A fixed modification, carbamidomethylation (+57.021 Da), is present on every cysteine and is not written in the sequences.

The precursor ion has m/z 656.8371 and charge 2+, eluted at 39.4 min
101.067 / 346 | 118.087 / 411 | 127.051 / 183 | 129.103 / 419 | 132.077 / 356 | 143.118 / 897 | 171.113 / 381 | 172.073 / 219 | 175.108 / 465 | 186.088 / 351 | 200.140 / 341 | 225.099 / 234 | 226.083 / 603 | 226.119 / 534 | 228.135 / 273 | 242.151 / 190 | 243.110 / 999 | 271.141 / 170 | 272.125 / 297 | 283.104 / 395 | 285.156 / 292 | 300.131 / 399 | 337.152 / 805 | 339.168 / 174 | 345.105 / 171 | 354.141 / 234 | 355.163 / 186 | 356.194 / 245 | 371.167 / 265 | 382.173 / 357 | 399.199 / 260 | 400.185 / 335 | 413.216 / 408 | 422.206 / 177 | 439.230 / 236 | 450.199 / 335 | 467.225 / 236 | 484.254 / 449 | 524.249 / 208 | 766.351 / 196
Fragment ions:
- 118.087: y1
- 175.108: y2
- 171.113: b2
- 285.156: b3
- 413.216: b4
- 484.254: b5
- 271.141: y3-H2O
- 272.125: y3-NH3
- 399.199: y4-H2O
- 400.185: y4-NH3
- 467.225: b5-NH3
- 524.249: b6-NH3
- 766.351: b8-NH3
- 143.118: a2
- 300.131: GQN internal
- 356.194: LNQ internal
- 371.167: NQAG internal
ID: GLNQAGQNIQNGV
Match confidence: very strong, 99%
Precursor error: +5.0 ppm
Observed mass: 1311.660 Da

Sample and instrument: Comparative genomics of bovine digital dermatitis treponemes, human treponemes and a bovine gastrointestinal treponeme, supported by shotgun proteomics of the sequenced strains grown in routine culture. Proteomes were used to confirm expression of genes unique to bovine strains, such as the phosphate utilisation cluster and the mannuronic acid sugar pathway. Sample conditions: organism: Treponema sp. T19; material: cell pellet. Enzyme used for proteolysis: trypsin. Recorded on Q Exactive.